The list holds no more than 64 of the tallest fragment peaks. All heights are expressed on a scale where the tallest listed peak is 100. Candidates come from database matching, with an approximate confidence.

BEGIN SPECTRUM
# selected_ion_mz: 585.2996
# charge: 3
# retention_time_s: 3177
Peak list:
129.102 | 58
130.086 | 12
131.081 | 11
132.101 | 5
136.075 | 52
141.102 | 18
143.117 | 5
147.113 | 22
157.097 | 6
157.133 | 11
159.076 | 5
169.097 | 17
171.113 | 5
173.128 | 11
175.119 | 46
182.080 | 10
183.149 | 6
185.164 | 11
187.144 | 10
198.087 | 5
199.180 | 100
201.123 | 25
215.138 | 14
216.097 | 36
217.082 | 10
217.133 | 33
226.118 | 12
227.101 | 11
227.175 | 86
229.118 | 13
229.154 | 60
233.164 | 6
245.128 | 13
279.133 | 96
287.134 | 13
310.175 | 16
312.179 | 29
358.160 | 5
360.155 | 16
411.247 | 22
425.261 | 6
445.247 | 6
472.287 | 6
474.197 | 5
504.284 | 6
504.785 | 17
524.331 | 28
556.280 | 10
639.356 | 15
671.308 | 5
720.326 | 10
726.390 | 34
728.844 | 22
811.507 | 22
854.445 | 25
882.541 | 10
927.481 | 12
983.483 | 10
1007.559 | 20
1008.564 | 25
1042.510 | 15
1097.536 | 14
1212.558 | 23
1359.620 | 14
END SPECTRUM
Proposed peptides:
#1 ILAPFDNEQSDLVHR - 0.99
Modifications: none
Chemical formula: C77H120N22O25
Theoretical neutral mass: 1752.8795 Da
Precursor error: -1.4 ppm
Intensity explained: 39%
Bonds covered: 13 of 14
Peaks accounted for:
| m/z | ion |
|---|---|
| 175.119 | y1 |
| 199.180 | a2 |
| 227.175 | b2 |
| 312.179 | y2 |
| 360.155 | int PFD |
| 411.247 | y3 |
| 474.197 | int PFDN |
| 524.331 | y4 |
| 639.356 | y5 |
| 671.308 | y11-H2O++ |
| 720.326 | y12-NH3++ |
| 726.390 | y6 |
| 728.844 | y12++ |
| 854.445 | y7 |
| 983.483 | y8 |
| 1097.536 | y9 |
| 1212.558 | y10 |
| 1359.620 | y11 |

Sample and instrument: Sample species: Homo sapiens. Sample details: clinical group: rheumatoid arthritis; material: CD14+ monocytes; treatment: tocilizumab; time: 4 months; method: LC-MS/MS Q Exactive. Fragmentation mode: HCD.